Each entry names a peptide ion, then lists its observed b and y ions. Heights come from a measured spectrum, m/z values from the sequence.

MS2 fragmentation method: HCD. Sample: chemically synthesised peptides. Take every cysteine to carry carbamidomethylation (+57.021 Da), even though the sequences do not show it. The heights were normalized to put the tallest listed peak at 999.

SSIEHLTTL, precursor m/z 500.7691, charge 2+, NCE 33
    132.102 = 999 = y1
    175.071 = 424 = b2
    233.150 = 734 = y2
    384.698 = 37 = b7++
    554.257 = 560 = b5
    584.340 = 146 = y5
    667.341 = 593 = b6
    713.383 = 126 = y6
    768.389 = 356 = b7
    826.467 = 195 = y7
    869.436 = 139 = b8
    913.499 = 43 = y8

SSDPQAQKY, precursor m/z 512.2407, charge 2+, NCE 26
    175.071 = 421 = b2
    182.081 = 552 = y1
    290.098 = 208 = b3
    310.176 = 235 = y2
    367.695 = 582 = y6++
    425.209 = 252 = y7++
    714.305 = 294 = b7
    734.383 = 999 = y6
    849.410 = 596 = y7

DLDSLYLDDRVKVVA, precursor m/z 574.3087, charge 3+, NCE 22
    189.123 = 10 = y2
    229.118 = 241 = b2
    288.192 = 7 = y3
    344.145 = 85 = b3
    393.745 = 24 = y7++
    416.287 = 3 = y4
    431.177 = 32 = b4
    451.259 = 17 = y8++
    507.801 = 52 = y9++
    544.261 = 17 = b5
    589.332 = 239 = y10++
    645.874 = 106 = y11++
    671.456 = 4 = y6
    689.390 = 277 = y12++
    707.325 = 8 = b6
    746.904 = 999 = y13++
    766.901 = 3 = b13++
    786.483 = 4 = y7
    803.446 = 4 = y14++
    816.436 = 3 = b14++
    820.409 = 2 = b7
    901.510 = 4 = y8
    1014.594 = 4 = y9
    1177.658 = 2 = y10

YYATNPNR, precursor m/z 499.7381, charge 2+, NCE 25
    175.119 = 11 = y1
    250.632 = 1 = y4++
    289.162 = 4 = y2
    301.156 = 4 = y5++
    327.134 = 322 = b2
    336.675 = 10 = y6++
    386.215 = 170 = y3
    398.171 = 81 = b3
    418.206 = 28 = y7++
    499.219 = 17 = b4
    500.258 = 156 = y4
    601.305 = 262 = y5
    613.262 = 15 = b5
    672.342 = 999 = y6
    835.406 = 129 = y7

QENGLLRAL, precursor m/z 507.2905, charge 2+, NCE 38
    132.102 = 103 = y1
    203.139 = 78 = y2
    258.108 = 74 = b2
    359.240 = 485 = y3
    372.151 = 8 = b3
    406.225 = 42 = b7++
    441.743 = 177 = b8++
    472.324 = 999 = y4
    585.408 = 213 = y5
    642.430 = 571 = y6
    756.473 = 899 = y7
    885.515 = 215 = y8

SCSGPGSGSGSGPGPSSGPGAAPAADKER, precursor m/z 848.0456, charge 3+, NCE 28
    175.119 = 101 = y1
    248.070 = 916 = b2
    304.162 = 41 = y2
    335.102 = 203 = b3
    392.123 = 170 = b4
    393.709 = 605 = y7++
    429.227 = 232 = y8++
    432.257 = 207 = y3
    464.746 = 44 = y9++
    489.176 = 27 = b5
    493.257 = 14 = y10++
    541.783 = 478 = y11++
    546.198 = 64 = b6
    547.283 = 75 = y4
    570.294 = 259 = y12++
    613.810 = 143 = y13++
    618.321 = 80 = y5
    633.230 = 124 = b7
    657.326 = 21 = y14++
    689.358 = 59 = y6
    690.251 = 43 = b8
    705.852 = 253 = y15++
    734.363 = 54 = y16++
    777.283 = 53 = b9
    782.889 = 374 = y17++
    786.410 = 999 = y7
    811.400 = 343 = y18++
    854.916 = 105 = y19++
    857.448 = 328 = y8
    883.427 = 253 = y20++
    921.337 = 49 = b11
    926.943 = 174 = y21++
    928.485 = 89 = y9
    955.454 = 549 = y22++
    978.358 = 56 = b12
    985.506 = 70 = y10
    998.970 = 263 = y23++
    1027.480 = 146 = y24++
    1076.007 = 772 = y25++
    1082.559 = 227 = y11
    1104.517 = 445 = y26++
    1132.432 = 44 = b14
    1148.033 = 782 = y27++
    1226.612 = 54 = y13
    1313.644 = 18 = y14
    1316.517 = 22 = b16
    1403.549 = 21 = b17
    1410.697 = 37 = y15
    1460.571 = 28 = b18
    1467.719 = 17 = y16
    1564.771 = 19 = y17
    1621.793 = 16 = y18
    1756.719 = 9 = b22

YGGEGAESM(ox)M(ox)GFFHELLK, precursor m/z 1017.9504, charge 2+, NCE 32
    147.113 = 861 = y1
    221.092 = 336 = b2
    260.197 = 539 = y2
    278.114 = 705 = b3
    373.281 = 676 = y3
    407.156 = 567 = b4
    502.324 = 684 = y4
    535.215 = 260 = b6
    639.382 = 842 = y5
    686.325 = 285 = y11++
    786.451 = 999 = y6
    831.814 = 244 = b15++
    933.519 = 335 = y7
    936.419 = 408 = y17++
    990.541 = 670 = y8
    1137.576 = 380 = y9
    1371.644 = 674 = y11

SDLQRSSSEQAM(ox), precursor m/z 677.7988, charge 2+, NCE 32
    166.053 = 999 = y1
    203.066 = 77 = b2
    237.090 = 798 = y2
    316.150 = 77 = b3
    365.149 = 51 = y3
    444.209 = 23 = b4
    495.728 = 76 = b9++
    559.757 = 54 = b10++
    595.276 = 40 = b11++
    600.310 = 157 = b5
    687.342 = 98 = b6
    774.374 = 167 = b7
    861.406 = 175 = b8
    911.389 = 96 = y8
    990.449 = 624 = b9
    1039.447 = 54 = y9
    1118.507 = 554 = b10
    1189.544 = 265 = b11

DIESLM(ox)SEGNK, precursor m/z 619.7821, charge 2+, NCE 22
    147.113 = 98 = y1
    229.118 = 713 = b2
    261.156 = 44 = y2
    318.177 = 170 = y3
    358.161 = 403 = b3
    445.193 = 134 = b4
    447.220 = 77 = y4
    505.727 = 551 = y9++
    534.252 = 297 = y5
    558.277 = 76 = b5
    562.269 = 34 = y10++
    681.287 = 414 = y6
    705.312 = 127 = b6
    792.344 = 37 = b7
    794.371 = 244 = y7
    881.403 = 978 = y8
    921.387 = 61 = b8
    978.408 = 13 = b9
    1010.446 = 999 = y9
    1092.451 = 39 = b10

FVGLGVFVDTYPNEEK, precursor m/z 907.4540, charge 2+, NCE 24
    147.113 = 31 = y1
    247.144 = 198 = b2
    276.155 = 53 = y2
    304.166 = 367 = b3
    405.198 = 26 = y3
    417.250 = 115 = b4
    474.271 = 220 = b5
    519.241 = 23 = y4
    573.340 = 334 = b6
    616.294 = 654 = y5
    621.288 = 20 = y10++
    670.822 = 6 = y11++
    699.333 = 14 = y12++
    720.408 = 146 = b7
    755.875 = 32 = y13++
    779.357 = 145 = y6
    784.386 = 185 = y14++
    819.476 = 80 = b8
    833.920 = 36 = y15++
    880.405 = 184 = y7
    934.503 = 38 = b9
    995.432 = 479 = y8
    1035.551 = 28 = b10
    1094.500 = 425 = y9
    1198.614 = 62 = b11
    1241.568 = 999 = y10
    1295.667 = 5 = b12
    1340.637 = 183 = y11
    1397.658 = 582 = y12
    1510.742 = 42 = y13
    1538.753 = 14 = b14
    1567.764 = 170 = y14
    1667.795 = 6 = b15

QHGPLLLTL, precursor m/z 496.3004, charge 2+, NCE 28
    132.102 = 287 = y1
    233.150 = 999 = y2
    266.125 = 44 = b2
    323.146 = 44 = b3
    323.687 = 85 = b6++
    346.234 = 43 = y3
    380.229 = 85 = b7++
    430.753 = 72 = b8++
    533.283 = 96 = b5
    646.367 = 699 = b6
    759.451 = 883 = b7
    860.499 = 108 = b8

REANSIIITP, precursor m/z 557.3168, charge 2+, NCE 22
    116.071 = 570 = y1
    217.118 = 510 = y2
    330.202 = 75 = y3
    336.177 = 70 = b6++
    392.719 = 216 = b7++
    449.261 = 618 = b8++
    499.785 = 999 = b9++
    671.347 = 135 = b6
    784.431 = 501 = b7
    897.515 = 748 = b8
    998.563 = 743 = b9

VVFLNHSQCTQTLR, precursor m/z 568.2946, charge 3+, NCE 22
    175.119 = 4 = y1
    199.144 = 151 = b2
    288.203 = 2 = y2
    309.682 = 2 = y5++
    346.213 = 19 = b3
    389.251 = 8 = y3
    389.697 = 2 = y6++
    459.297 = 3 = b4
    463.248 = 2 = b8++
    497.243 = 4 = y8++
    517.309 = 12 = y4
    543.263 = 2 = b9++
    565.772 = 16 = y9++
    618.357 = 11 = y5
    622.794 = 60 = y10++
    679.336 = 89 = y11++
    752.870 = 999 = y12++
    778.388 = 14 = y6
    802.404 = 93 = y13++
    906.446 = 6 = y7
    925.489 = 2 = b8
    993.478 = 10 = y8
    1130.537 = 2 = y9

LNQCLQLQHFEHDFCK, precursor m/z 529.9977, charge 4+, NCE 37
    147.113 = 359 = y1
    228.134 = 435 = b2
    307.143 = 929 = y2
    353.652 = 153 = y5++
    356.193 = 193 = b3
    373.827 = 32 = y8+++
    454.208 = 999 = y10+++
    454.212 = 999 = y3
    491.708 = 147 = y7++
    516.224 = 219 = b4
    534.589 = 40 = y12+++
    560.237 = 928 = y8++
    569.239 = 567 = y4
    624.267 = 133 = y9++
    680.809 = 527 = y10++
    706.298 = 649 = y5
    744.838 = 275 = y11++
    757.366 = 40 = b6
    801.380 = 327 = y12++
    835.340 = 504 = y6
    881.395 = 159 = y13++
    982.409 = 798 = y7
    1119.468 = 559 = y8
    1247.526 = 71 = y9
    1360.610 = 89 = y10